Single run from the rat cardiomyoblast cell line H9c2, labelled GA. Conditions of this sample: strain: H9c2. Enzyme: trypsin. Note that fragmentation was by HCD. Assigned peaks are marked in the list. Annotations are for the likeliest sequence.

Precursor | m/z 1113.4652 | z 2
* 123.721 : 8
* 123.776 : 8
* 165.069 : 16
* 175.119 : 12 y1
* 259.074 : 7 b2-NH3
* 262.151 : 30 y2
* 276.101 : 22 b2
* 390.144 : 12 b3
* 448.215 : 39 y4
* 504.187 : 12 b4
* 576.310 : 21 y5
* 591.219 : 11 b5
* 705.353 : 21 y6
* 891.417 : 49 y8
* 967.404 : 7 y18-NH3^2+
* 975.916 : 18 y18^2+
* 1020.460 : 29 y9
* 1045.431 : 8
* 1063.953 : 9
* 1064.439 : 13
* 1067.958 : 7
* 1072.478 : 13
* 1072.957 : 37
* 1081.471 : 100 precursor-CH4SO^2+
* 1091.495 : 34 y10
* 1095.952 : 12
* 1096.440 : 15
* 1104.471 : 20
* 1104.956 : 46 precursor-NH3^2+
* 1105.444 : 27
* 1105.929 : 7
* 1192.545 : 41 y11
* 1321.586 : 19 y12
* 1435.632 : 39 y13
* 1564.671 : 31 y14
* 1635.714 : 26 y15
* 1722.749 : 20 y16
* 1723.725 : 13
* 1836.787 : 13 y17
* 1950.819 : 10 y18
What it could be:
1) M[Oxidation]QNNSAENETAEGEEKGESR | 0.99
Modified residues: oxidation on M1 | Molecular formula: C84H136N28O41S | Calculated mass: 2224.9138 Da | Bonds covered: 16 of 19 | Measured neutral mass: 2224.916 Da | Order not fixed by the main ion series: M1-Q2, G13-E14, G17-E18